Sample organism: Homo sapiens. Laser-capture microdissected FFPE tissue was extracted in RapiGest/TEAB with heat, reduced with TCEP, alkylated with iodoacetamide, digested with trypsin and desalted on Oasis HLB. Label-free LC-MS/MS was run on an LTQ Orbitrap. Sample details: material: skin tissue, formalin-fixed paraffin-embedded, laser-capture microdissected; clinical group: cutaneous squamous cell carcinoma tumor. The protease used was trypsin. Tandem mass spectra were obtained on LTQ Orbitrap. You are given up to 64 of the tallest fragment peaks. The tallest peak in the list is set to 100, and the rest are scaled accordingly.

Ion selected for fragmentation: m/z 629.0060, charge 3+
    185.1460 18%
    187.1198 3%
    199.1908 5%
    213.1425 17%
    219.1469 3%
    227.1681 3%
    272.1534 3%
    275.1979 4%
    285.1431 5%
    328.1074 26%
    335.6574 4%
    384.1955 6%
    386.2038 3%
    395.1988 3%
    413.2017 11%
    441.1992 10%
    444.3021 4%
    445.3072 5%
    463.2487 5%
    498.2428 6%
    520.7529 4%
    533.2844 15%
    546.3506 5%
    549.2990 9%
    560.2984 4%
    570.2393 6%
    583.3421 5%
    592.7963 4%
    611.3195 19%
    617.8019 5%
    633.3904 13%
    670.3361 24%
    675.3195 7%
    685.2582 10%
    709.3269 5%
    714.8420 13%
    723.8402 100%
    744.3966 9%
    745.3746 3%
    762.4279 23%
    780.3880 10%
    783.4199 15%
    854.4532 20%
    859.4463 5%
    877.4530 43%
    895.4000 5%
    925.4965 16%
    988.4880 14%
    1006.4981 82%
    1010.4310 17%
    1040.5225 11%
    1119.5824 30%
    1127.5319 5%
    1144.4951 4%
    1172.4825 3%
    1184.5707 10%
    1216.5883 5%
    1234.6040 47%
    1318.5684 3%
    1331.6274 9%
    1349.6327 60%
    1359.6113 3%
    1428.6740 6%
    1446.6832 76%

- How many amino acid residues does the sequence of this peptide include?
  Its length is 17 residues.

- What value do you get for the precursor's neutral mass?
  1883.996 Da, found by subtracting 1.00728 from the m/z and multiplying the difference by 3.

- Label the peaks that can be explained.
  445.3072 = y4; 546.3506 = y5 +T; 633.3904 = y6 +S; 762.4279 = y7 +E; 877.4530 = y8 +D; 1006.4981 = y9 +E; 1119.5824 = y10 +I; 560.2984 = y10^2; 1234.6040 = y11 +D; 617.8019 = y11^2; 1349.6327 = y12 +D; 675.3195 = y12^2; 1446.6832 = y13 +P; 723.8402 = y13^2; 780.3880 = y14^2 +L; 859.4463 = y8-18; 988.4880 = y9-18; 1216.5883 = y11-18; 1331.6274 = y12-18; 1428.6740 = y13-18; 714.8420 = y13-18^2; 570.2393 = internal PDDIE; 685.2582 = internal PDDIED

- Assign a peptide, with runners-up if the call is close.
  VILLPDDIEDESTGLKK
Probability: 0.99